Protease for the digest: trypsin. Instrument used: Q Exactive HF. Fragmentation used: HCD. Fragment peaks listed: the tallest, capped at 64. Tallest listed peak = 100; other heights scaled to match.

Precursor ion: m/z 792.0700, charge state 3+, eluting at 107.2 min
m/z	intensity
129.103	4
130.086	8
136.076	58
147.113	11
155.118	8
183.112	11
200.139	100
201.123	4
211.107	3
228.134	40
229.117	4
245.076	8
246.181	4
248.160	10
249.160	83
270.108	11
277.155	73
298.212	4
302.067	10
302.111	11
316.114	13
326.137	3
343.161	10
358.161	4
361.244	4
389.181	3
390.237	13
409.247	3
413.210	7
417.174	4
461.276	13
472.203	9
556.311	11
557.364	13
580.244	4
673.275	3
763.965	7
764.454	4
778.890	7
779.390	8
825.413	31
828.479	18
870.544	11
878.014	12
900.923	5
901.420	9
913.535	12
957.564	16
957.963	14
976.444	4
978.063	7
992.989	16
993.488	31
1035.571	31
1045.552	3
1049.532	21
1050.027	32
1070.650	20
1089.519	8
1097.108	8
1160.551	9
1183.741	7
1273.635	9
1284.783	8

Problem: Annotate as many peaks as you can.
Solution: 147.113 y1 +K, 246.181 y2 +V, 409.247 y3 +Y, 556.311 y4 +F, 825.413 y7 +PGD, 413.210 y7++, 778.890 y13++, 900.923 y15++ +ED, 992.989 y17++ +AI, 1049.532 y18++ +I, 277.155 b2 +YL, 390.237 b3 +I, 461.276 b4 +A, 129.103 y1-H2O, 130.086 y1-NH3, 249.160 a2, 270.108 int. PGD, 298.212 int. LIA, 358.161 int. IED, 417.174 int. PGDF, 580.244 int. PGDFY, 136.076 immonium Y, 779.390 y13++ 13C, 901.420 y15++ 13C, 993.488 y17++ 13C, 1050.027 y18++ 13C

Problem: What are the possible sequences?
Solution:
- YLIAIEDERFDALPGDFYVK (secure, 99%)

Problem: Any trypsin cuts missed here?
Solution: The enzyme failed to cut after R9, giving a count of 1.